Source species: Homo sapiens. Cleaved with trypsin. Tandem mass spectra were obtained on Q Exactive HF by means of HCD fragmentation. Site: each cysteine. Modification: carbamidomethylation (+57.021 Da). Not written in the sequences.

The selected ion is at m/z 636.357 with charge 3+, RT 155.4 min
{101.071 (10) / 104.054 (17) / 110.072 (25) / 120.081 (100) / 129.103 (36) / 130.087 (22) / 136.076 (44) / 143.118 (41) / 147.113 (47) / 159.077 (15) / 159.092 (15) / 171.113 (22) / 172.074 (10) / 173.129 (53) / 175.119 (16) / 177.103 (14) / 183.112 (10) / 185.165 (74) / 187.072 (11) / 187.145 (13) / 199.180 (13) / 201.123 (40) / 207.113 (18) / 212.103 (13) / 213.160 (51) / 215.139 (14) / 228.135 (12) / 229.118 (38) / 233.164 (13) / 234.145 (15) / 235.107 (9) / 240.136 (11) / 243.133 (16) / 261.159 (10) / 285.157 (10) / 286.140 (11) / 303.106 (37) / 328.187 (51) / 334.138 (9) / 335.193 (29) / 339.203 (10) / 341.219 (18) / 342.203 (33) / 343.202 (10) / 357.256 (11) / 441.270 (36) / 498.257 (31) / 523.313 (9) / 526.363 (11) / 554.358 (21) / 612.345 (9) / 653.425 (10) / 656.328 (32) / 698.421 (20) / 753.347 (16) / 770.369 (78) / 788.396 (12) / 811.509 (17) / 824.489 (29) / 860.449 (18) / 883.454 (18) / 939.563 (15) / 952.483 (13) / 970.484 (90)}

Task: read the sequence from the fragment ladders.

The precursor at m/z 636.357, charge 3+, has a neutral mass of 1906.049 Da.

y series from the C-terminal end, starting value H2O + H+ (19.018):
y1 147.113: +128.095 = K
y2 234.145: +87.032 = S
y3 335.193: +101.048 = T
y4 498.257: +163.064 = Y
y6 656.328: +158.071 = tentatively A + S, or G + T, order unknown
y7 770.369: +114.041 = N
y8 883.454: +113.085 = L/I
y9 970.484: +87.030 = S
Mass difference, last y ion to MH+: 936.57 = a stretch that the mass alone does not identify

b series, read from the N-terminus, starting from a proton (1.007):
b2 213.160: +212.153 = tentatively L/I + V, order unknown
b3 328.187: +115.027 = D
b4 441.270: +113.083 = L/I
b5 554.358: +113.088 = L/I
b6 653.425: +99.067 = V
b8 824.489: +171.064 = tentatively G + N, order unknown

Joining the ladders at b 824.489 and y 970.484: 113.09 = L/I

That gives {212.153}DLLV{171.064}LSLN{158.071}YTSK; these steps do not settle the rest. L stands for leucine or isoleucine, which have the same mass.

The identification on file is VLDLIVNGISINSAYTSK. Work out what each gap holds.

VL accounts for the 212.153 gap (calc. 212.152).
NG accounts for the 171.064 gap (calc. 171.064).
SA accounts for the 158.071 gap (calc. 158.069).
Calculated mass 1906.041 Da; observed 1906.049 Da.

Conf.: 99%
Assigned peaks: 970.48 -> y9; 770.37 -> y7; 185.17 -> a2; 173.13 -> internal IS-CO; 328.19 -> b3; 213.16 -> b2; 147.11 -> y1; 136.08 -> imm. Y; 143.12 -> internal GI-CO; 201.12 -> internal IS; 229.12 -> internal LD; 441.27 -> b4; 129.10 -> y1-H2O; 342.20 -> internal LDL; 656.33 -> y6; 498.26 -> y4; 824.49 -> b8; 335.19 -> y3; 130.09 -> y1-NH3; 171.11 -> internal GI; 554.36 -> b5; 207.11 -> internal AY-CO; 883.45 -> y8; 753.35 -> y7-NH3; 159.08 -> internal SA; 234.15 -> y2; 952.48 -> y9-H2O; 228.14 -> internal IN; 526.36 -> a5; 653.43 -> b6; 183.11 -> internal IS-H2O; 285.16 -> internal NGI; 172.07 -> internal NG; 235.11 -> internal AY